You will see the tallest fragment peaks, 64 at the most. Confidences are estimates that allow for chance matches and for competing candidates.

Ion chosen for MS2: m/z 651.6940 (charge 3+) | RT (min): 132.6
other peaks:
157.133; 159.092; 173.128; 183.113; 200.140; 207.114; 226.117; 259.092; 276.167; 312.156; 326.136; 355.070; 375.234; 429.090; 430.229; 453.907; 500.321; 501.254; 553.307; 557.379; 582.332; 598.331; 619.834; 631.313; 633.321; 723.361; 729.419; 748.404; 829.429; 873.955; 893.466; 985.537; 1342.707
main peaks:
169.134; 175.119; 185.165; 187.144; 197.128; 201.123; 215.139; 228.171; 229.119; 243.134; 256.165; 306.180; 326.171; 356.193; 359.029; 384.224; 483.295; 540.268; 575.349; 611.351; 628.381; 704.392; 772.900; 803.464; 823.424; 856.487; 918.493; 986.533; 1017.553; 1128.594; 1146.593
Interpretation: [Carbamidomethyl]-VVQVQPVEVDVESLVTR 70%; other 30%
Measured neutral mass: 1952.060 Da
Peak annotations: 704.392 (y6); 918.493 (y8); 1146.593 (y10); 611.351 (b5); 169.134 (int. PV-CO); 575.349 (y5); 384.224 (b3); 803.464 (y7); 483.295 (b4); 1017.553 (y9); 175.119 (y1); 256.165 (b2); 326.171 (int. PVE); 228.171 (a2); 356.193 (int. QVQ); 229.119 (int. VE); 201.123 (int. SL); 1128.594 (y10-H2O); 540.268 (int. PVEVD); 197.128 (int. PV); 183.113 (int. SL-H2O); 375.234 (y3); 173.128 (int. SL-CO); 1342.707 (y12); 276.167 (y2); 226.117 (int. QP)

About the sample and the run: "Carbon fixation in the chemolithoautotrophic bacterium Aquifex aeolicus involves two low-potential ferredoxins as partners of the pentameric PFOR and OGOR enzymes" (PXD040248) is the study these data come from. Biological source: Aquifex aeolicus. The protease here was trypsin. Instrument: Q Exactive, HCD.